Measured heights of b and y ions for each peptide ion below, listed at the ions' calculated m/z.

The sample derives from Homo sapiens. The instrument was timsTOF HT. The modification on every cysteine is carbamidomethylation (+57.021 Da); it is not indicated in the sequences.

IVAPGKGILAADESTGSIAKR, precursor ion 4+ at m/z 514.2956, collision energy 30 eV
374.2510 (I=1000) [y3]
425.2815 (I=750) [b9^2]
487.3351 (I=231) [y4]
567.7911 (I=712) [y11^2]
574.3671 (I=638) [y5]
631.3886 (I=587) [y6]
732.4363 (I=631) [y7]
819.4683 (I=694) [y8]

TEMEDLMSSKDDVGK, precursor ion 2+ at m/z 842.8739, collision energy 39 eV
362.1380 (I=547) [b3]
606.2076 (I=991) [b5]
661.3515 (I=736) [y6]
835.4156 (I=717) [y8]
850.3321 (I=1000) [b7]
1079.5402 (I=396) [y10]
1267.5181 (I=642) [b11]

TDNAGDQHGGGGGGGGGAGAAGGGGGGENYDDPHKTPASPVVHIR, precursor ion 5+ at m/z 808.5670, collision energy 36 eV
488.2903 (I=611) [y9^2]
648.2534 (I=694) [b16^2]
676.7642 (I=1000) [b17^2]
720.4515 (I=479) [y6]
740.7935 (I=636) [b19^2]
807.4835 (I=455) [y7]
811.8306 (I=793) [b21^2]
973.4976 (I=884) [y17^2]
975.5734 (I=983) [y9]
1038.0189 (I=347) [y18^2]
1076.6211 (I=273) [y10]
1104.4377 (I=430) [b29^2]
1123.5510 (I=636) [y21^2]
1124.4352 (I=463) [b13]
1152.0618 (I=372) [y22^2]
1180.5725 (I=727) [y23^2]
1209.0833 (I=479) [y24^2]
1244.6018 (I=322) [y25^2]
1295.4995 (I=355) [b16]
1423.5581 (I=884) [b18]
1438.8278 (I=413) [y13]

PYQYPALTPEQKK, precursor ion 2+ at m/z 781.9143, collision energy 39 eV
261.1234 (I=636) [b2]
389.1819 (I=1000) [b3]
403.2664 (I=451) [y3]
552.2453 (I=451) [b4]
629.3617 (I=475) [y5]
649.2980 (I=698) [b5]
720.3351 (I=463) [b6]
730.4094 (I=395) [y6]
833.4192 (I=290) [b7]
843.4935 (I=352) [y7]
914.5306 (I=302) [y8]
934.4669 (I=296) [b8]
1011.5833 (I=451) [y9]
1174.6466 (I=321) [y10]

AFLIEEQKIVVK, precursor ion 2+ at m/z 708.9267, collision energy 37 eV
246.1812 (I=1000) [y2]
332.1969 (I=506) [b3]
345.2496 (I=259) [y3]
972.5724 (I=301) [y8]
1270.7406 (I=361) [b11]

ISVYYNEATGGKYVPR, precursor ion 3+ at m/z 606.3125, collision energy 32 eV
596.3094 (I=1000) [y11^2]
677.8411 (I=756) [y12^2]
719.4199 (I=426) [y6]
759.3728 (I=250) [y13^2]
776.4413 (I=347) [y7]
808.9070 (I=591) [y14^2]
852.4230 (I=443) [y15^2]
877.4890 (I=449) [y8]
948.5261 (I=261) [y9]
1191.6117 (I=341) [y11]

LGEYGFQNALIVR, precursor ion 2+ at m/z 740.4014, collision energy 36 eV
274.1874 (I=327) [y2]
300.1554 (I=563) [b3]
387.2714 (I=385) [y3]
463.2187 (I=188) [b4]
500.3555 (I=1000) [y4]
520.2402 (I=359) [b5]
571.3926 (I=155) [y5]
667.3086 (I=272) [b6]
685.4355 (I=748) [y6]
795.3672 (I=175) [b7]
813.4941 (I=301) [y7]
909.4101 (I=346) [b8]
960.5625 (I=343) [y8]
980.4472 (I=210) [b9]
1017.5840 (I=97) [y9]
1093.5312 (I=204) [b10]
1180.6473 (I=120) [y10]
1206.6154 (I=392) [b11]
1309.6899 (I=100) [y11]

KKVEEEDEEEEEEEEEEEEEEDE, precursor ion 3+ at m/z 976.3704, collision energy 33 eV
263.0874 (I=612) [y2]
372.2003 (I=741) [b6^2]
392.1300 (I=1000) [y3]
494.2351 (I=670) [b8^2]
614.3508 (I=435) [b5]
687.7990 (I=477) [b11^2]
752.3203 (I=494) [b12^2]
858.4203 (I=341) [b7]
908.3004 (I=406) [y7]
1074.9268 (I=353) [b17^2]
1203.9694 (I=477) [b19^2]
1268.4907 (I=729) [b20^2]
1333.0120 (I=676) [b21^2]
1390.5254 (I=194) [b22^2]

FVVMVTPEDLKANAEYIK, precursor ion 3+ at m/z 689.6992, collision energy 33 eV
346.2125 (I=284) [b3]
477.2530 (I=305) [b4]
582.8166 (I=604) [y10^2]
695.8643 (I=360) [y12^2]
737.3828 (I=218) [y6]
746.3881 (I=543) [y13^2]
795.9223 (I=472) [y14^2]
861.4426 (I=340) [y15^2]
910.9767 (I=1000) [y16^2]
960.5110 (I=305) [y17^2]
1390.7213 (I=167) [y12]